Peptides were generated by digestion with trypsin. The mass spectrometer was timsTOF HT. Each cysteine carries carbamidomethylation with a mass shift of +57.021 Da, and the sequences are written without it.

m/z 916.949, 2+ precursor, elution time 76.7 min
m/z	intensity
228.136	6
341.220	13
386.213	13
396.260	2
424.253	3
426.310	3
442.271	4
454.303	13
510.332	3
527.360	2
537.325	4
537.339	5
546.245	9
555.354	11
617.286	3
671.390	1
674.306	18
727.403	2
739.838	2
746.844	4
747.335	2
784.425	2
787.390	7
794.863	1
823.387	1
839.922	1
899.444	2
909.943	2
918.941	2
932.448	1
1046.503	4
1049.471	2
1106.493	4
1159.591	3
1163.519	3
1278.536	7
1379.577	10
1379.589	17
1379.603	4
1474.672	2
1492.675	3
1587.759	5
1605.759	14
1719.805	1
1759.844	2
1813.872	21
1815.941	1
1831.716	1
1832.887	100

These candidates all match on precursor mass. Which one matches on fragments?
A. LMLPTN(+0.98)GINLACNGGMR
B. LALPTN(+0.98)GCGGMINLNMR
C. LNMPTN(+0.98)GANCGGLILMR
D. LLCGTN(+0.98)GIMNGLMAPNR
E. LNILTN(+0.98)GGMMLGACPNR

Best fit: E

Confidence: high, 99%
Explained peaks:
y3: 386.213
y4: 546.245
y5: 617.286
y6: 674.306
y7: 787.390
y9: 1049.471
y10: 1106.493
y11: 1163.519
y12: 1278.536
y13: 1379.589
y14: 1492.675
y14²⁺: 746.844
y15: 1605.759
y16: 1719.805
b2: 228.136
b3: 341.220
b4: 454.303
b5: 555.354
b7: 727.403
b8: 784.425
b10: 1046.503
b11: 1159.591
y14-H2O: 1474.672
y15-H2O: 1587.759
y15-NH3²⁺: 794.863
b5-H2O: 537.339
a4: 426.310
a5: 527.360
parent: 1832.887